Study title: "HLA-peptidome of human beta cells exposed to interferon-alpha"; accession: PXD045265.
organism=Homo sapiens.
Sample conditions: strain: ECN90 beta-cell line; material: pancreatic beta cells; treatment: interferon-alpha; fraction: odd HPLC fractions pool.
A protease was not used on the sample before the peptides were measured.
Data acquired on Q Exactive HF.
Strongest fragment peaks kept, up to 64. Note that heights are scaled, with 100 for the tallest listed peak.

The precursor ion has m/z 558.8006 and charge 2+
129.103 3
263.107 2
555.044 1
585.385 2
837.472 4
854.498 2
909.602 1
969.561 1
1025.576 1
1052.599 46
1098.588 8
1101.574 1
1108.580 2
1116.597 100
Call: SRNRVIQPM(+15.99)
Match probability: 60%
Measured neutral mass: 1115.587 Da
Peak identities: 263.11 = y2 | 837.47 = b7-NH3 | 854.50 = b7 | 1116.60 = parent